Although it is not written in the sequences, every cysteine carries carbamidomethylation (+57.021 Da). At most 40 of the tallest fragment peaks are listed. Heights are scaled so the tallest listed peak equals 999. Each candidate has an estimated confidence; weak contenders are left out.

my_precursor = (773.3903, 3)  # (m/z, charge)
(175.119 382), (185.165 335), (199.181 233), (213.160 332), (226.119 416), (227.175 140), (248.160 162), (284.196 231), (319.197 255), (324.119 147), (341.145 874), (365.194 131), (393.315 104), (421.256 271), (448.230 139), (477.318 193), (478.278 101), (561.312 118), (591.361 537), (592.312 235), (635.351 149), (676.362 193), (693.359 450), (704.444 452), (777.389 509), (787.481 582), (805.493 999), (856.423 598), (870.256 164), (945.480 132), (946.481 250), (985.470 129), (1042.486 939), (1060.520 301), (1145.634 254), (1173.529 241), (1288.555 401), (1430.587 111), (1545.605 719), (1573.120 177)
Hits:
- LIIHNITPQDMGEYTCIATK (99%)
PTMs: only the fixed ones
Formula: C101H164N26O32S2
Calculated mass: 2317.1446 Da
Mass error: +1.9 ppm
Intensity explained: 64%
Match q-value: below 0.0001
Observed mass: 2317.149 Da
Stretches of unproven order: I3-H4, P8-Q9, C16-I17, T19-K20
Ions assigned: 199.181 is a2 | 226.119 is int. PQ | 227.175 is b2 | 248.160 is y2 | 319.197 is y3 | 341.145 is int. PQD | 365.194 is int. IHN | 477.318 is b4 | 478.278 is int. IIHN | 591.361 is b5 | 592.312 is y5 | 693.359 is y6 | 704.444 is b6 | 787.481 is b7-H2O | 805.493 is b7 | 856.423 is y7 | 985.470 is y8 | 1042.486 is y9 | 1145.634 is b10 | 1173.529 is y10 | 1288.555 is y11

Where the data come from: Sample: Schistosoma mansoni. Sample conditions: material: esophageal fragment; time: adult, 45 days after mouse infection. Enzyme used for proteolysis: trypsin.